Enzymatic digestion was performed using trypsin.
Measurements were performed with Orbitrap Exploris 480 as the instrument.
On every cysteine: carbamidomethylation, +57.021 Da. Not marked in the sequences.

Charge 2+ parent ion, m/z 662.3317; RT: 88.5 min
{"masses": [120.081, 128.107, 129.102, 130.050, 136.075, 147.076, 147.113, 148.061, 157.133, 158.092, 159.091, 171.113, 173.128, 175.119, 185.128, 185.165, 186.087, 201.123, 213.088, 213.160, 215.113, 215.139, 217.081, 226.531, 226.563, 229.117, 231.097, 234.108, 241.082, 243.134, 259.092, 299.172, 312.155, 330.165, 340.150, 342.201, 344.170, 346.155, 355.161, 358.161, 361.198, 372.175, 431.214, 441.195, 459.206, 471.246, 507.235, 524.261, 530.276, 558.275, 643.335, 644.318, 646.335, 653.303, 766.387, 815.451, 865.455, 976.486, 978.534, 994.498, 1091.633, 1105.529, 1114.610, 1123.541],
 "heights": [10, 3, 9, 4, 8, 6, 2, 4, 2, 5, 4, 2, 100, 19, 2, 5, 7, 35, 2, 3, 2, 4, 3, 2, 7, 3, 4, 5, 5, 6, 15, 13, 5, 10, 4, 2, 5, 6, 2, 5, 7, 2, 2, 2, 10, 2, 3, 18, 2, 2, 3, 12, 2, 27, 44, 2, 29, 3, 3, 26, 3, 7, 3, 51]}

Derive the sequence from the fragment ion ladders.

Precursor: m/z 662.3317; charge: 2+; neutral mass: 1322.649 Da.

y series, C-terminal end first, starting from the mass of water plus a proton (19.018):
y1 175.119: +156.101 = R
y2 361.198: +186.079 = W
y3 524.261: +163.063 = Y
y4 653.303: +129.042 = E
y5 766.387: +113.084 = L/I
y6 865.455: +99.068 = V
y7 994.498: +129.043 = E
y8 1123.541: +129.043 = E
Subtract the last y ion from the whole peptide (MH+): 200.12 = perhaps L/I + S, or T + V (order unknown)

Start at 1.007 (a proton) and follow the b series from the N-terminus:
b2 201.123: +200.116 = perhaps L/I + S, or T + V (order unknown)
b3 330.165: +129.042 = E
b4 459.206: +129.041 = E
b5 558.275: +99.069 = V

So far the sequence reads {200.116}EEVLEYWR, with masses in place of the unread parts. Leu and Ile weigh the same, so both are written L.

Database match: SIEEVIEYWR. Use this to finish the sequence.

SI accounts for the 200.116 gap (calc. 200.116).
The whole peptide comes to 1322.651 Da, against 1322.649 measured.

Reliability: high
Fragment matches: 175.119 [y1]; 361.198 [y2]; 524.261 [y3]; 653.303 [y4]; 766.387 [y5]; 865.455 [y6]; 994.498 [y7]; 1123.541 [y8]; 201.123 [b2]; 330.165 [b3]; 459.206 [b4]; 558.275 [b5]; 158.092 [y1-NH3]; 344.170 [y2-NH3]; 507.235 [y3-NH3]; 976.486 [y7-H2O]; 1105.529 [y8-H2O]; 312.155 [b3-H2O]; 441.195 [b4-H2O]; 173.128 [a2]; 431.214 [a4]; 185.165 [internal VI-CO]; 213.160 [internal VI]; 215.139 [internal IE-CO]; 229.117 [internal EV]; 231.097 [internal EE-CO]; 241.082 [internal EE-H2O]; 243.134 [internal IE]; 259.092 [internal EE]; 340.150 [internal EEV-H2O]; 342.201 [internal EVI]; 358.161 [internal EEV]; 372.175 [internal IEE]; 471.246 [internal IEEV]; 136.075 [imm Y]; 159.091 [imm W]